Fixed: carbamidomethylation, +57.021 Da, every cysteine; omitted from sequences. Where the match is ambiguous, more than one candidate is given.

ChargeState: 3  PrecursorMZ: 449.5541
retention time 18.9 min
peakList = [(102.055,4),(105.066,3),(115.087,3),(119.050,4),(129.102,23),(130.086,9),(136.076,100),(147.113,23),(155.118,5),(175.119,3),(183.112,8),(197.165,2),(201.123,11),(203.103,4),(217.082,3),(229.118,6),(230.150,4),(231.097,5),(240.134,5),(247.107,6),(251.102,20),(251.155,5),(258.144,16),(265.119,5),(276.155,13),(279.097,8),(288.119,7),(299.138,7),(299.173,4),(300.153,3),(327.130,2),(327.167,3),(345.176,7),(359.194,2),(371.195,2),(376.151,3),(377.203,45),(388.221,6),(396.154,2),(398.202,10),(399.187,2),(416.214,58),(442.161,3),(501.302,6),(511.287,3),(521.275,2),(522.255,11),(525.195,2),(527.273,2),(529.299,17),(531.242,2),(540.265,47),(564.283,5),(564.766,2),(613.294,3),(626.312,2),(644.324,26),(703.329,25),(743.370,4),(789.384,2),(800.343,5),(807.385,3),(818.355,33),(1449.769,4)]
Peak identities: y1 +K 147.11; y2 +E 276.16; y3 +T 377.20; y4 +Y 540.27; y5 +Y 703.33; y6 +D 818.36; b2 +KT 230.15; b3 +D 345.18; b4 +A 416.21; b5 +I 529.30; b6 +D 644.32; b7 +Y 807.39; y1-H2O 129.10; y1-NH3 130.09; y2-H2O 258.14; y3-H2O 359.19; y4-H2O 522.26; y6-H2O 800.34; b3-H2O 327.17; b4-H2O 398.20; b4-NH3 399.19; b5-H2O 511.29; b6-H2O 626.31; b7-H2O 789.38; a4 388.22; a5 501.30; ID-CO internal 201.12; TE-CO internal 203.10; TD internal 217.08; ID internal 229.12; TE internal 231.10; YT-H2O internal 247.11; DY-CO internal 251.10; YT internal 265.12; DY internal 279.10; TDA internal 288.12; DAI internal 300.15; DYY internal 442.16; immonium E 102.06; immonium Y 136.08
Interpretation: KTDAIDYYTEK - almost certain
Mods: none
Molecular formula: C60H91N13O22
Calculated monoisotopic mass: 1345.6402 Da
Backbone bonds with an ion: 9 of 10
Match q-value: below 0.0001
Organism: Sordaria macrospora
Measured neutral mass: 1345.640 Da

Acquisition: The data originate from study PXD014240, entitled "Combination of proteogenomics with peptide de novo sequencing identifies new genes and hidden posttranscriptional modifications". Material from Sordaria macrospora was analysed. The sample: strain: R19027 (wild type); genotype: wild type; genome: PRJNA391581; material: mycelium; time: 7 days; medium: BMM liquid medium; method: trypsin digestion, pH 8. Peptides were generated by digestion with trypsin.